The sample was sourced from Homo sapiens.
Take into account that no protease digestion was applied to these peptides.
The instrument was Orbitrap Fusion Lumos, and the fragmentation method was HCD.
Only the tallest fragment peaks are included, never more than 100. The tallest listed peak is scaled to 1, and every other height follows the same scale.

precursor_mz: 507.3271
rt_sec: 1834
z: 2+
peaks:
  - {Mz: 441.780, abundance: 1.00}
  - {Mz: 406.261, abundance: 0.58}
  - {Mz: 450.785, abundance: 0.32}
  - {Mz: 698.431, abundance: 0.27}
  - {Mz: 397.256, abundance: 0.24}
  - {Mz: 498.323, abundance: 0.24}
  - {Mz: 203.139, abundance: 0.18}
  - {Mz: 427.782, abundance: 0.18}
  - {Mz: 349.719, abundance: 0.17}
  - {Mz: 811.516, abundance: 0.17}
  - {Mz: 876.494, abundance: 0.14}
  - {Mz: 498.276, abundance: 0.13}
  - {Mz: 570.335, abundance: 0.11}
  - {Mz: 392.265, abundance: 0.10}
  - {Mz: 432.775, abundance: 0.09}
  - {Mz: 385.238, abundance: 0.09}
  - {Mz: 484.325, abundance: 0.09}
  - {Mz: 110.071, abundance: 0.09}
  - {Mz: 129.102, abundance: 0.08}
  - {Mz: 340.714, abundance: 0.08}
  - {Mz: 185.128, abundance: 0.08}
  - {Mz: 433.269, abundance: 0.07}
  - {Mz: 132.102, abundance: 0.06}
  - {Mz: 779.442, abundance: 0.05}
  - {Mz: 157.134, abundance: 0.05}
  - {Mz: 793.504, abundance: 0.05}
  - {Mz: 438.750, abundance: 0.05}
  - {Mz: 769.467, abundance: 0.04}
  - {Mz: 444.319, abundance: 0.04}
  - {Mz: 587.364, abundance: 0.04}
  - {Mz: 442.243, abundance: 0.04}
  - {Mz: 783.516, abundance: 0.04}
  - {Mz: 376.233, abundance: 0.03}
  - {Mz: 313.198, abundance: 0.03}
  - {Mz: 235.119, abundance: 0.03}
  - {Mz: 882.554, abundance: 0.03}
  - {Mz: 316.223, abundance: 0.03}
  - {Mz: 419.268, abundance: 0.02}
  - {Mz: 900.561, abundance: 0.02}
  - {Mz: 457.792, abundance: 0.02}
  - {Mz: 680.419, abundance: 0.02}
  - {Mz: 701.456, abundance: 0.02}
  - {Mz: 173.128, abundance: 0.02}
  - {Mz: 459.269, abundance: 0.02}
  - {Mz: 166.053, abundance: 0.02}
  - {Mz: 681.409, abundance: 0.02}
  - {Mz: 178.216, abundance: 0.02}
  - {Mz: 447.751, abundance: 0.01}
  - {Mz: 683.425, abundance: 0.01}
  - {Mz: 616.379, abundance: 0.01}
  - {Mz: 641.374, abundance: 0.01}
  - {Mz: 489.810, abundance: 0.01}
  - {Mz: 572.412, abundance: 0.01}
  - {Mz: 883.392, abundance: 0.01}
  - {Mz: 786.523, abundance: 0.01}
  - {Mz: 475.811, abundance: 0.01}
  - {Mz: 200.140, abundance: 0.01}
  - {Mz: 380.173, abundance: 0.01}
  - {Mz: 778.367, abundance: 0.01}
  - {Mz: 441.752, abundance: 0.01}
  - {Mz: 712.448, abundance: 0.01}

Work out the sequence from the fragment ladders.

The precursor sits at m/z 507.3271 with charge 2+, so the neutral mass is 1012.640 Da.

The y ions, taken from the C-terminus, build up from water plus a proton (19.018):
y1 132.102: +113.084 = L/I
y2 203.139: +71.037 = A
y3 316.223: +113.084 = L/I
y4 444.319: +128.096 = K
y5 572.412: +128.093 = K
y6 701.456: +129.044 = E
The gap from the last y ion to the whole peptide (MH+) is 312.19, which corresponds to a gap consistent with R + R

From the N-terminus, the b series, with one proton (1.007) as its origin:
b? 313.198: +312.191 = a gap consistent with R + R
b? 442.243: +129.045 = E
b? 570.335: +128.092 = K
b? 698.431: +128.096 = K
b? 811.516: +113.085 = L/I
b? 882.554: +71.038 = A
Beyond the last b ion, up to the whole peptide (MH+, less water): 113.08 = L/I

Result: {312.191}EKKLAL, incomplete where a mass is shown. Each L may be isoleucine.

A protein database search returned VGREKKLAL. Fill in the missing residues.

312.191: VGR, 312.191 by calculation
Peptide mass: 1012.639 Da (calculated).

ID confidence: firm, 99%
Matched peaks:
441.78: b8++
406.26: b7++
698.43: b6
397.26: b7-H2O++
498.32: precursor-H2O++
203.14: y2
349.72: b6++
811.52: b7
570.34: b5
432.78: b8-H2O++
129.10: a2
340.71: b6-H2O++
185.13: y2-H2O
433.27: b8-NH3++
132.10: y1
793.50: b7-H2O
444.32: y4
442.24: b4
783.52: a7
313.20: b3
882.55: b8
316.22: y3
457.79: y8++
680.42: b6-H2O
701.46: y6
681.41: b6-NH3
572.41: y5